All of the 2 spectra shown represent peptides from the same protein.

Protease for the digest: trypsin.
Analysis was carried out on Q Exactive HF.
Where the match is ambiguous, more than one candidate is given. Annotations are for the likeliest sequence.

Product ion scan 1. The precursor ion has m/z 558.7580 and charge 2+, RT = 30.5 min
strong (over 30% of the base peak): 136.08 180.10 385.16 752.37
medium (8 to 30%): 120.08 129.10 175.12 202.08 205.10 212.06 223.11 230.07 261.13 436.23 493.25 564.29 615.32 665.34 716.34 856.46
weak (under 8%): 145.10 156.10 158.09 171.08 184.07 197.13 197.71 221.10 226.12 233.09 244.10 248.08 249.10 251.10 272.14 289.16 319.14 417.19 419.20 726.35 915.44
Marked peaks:
120.08	immonium F
136.08	immonium Y
158.09	y1-NH3+
175.12	y1+
184.07	b3-H2O+
202.08	b3+
205.10	int(GF)
223.11	int(SY-CO)
233.09	int(SY-H2O)
251.10	int(SY)
272.14	y3-NH3+
289.16	y3+
319.14	int(GFGG)
419.20	y4-NH3+
436.23	y4+
493.25	y5+
564.29	y6+
665.34	y7+
752.37	y8+
915.44	y9+
Proposed peptides:
* GGSYSTAGFGGR 0.99

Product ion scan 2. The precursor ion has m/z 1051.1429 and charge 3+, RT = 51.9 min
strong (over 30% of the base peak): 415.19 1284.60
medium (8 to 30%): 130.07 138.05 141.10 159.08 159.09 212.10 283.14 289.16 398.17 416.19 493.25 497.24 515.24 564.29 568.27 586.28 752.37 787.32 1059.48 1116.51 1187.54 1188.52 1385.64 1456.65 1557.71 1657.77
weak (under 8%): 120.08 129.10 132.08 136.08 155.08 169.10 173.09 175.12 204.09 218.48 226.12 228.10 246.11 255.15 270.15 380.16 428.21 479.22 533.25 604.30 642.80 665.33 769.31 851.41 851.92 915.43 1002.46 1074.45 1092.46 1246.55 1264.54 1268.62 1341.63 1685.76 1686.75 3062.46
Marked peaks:
120.08	immonium F
136.08	immonium Y
141.10	int(AP-CO)
155.08	int(TA-H2O)
159.08	b2+
159.09	immonium W
169.10	int(AP)
173.09	int(TA)
175.12	y1+
226.12	int(PAG)
228.10	b3-H2O+
246.11	b3+
283.14	int(PAGG)
289.16	y3+
493.25	y5+
515.24	b6-H2O+
533.25	b6+
564.29	y6+
586.28	b7-H2O+
604.30	b7+
642.80	y14++
665.33	y7+
752.37	y8+
915.43	y9+
1002.46	y10+
1059.48	y11+
1116.51	y12+
1187.54	y13+
1284.60	y14+
1385.64	y15+
1456.65	y16+
1557.71	y17+
Proposed peptides:
* SASSTVAPSSSSGGSSAWTATPAGGSYSTAGFGGR 0.99

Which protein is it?
Allergen, putative (AFUA_3G02940, Q4WF99, Aspergillus fumigatus).

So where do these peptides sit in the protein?
SASSTVAPSSSSGGSSAWTATPAGGSYSTAGFGGR (32-66), GGSYSTAGFGGR (55-66).

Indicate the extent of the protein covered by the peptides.
Covered: 35 of 264 residues = 13%.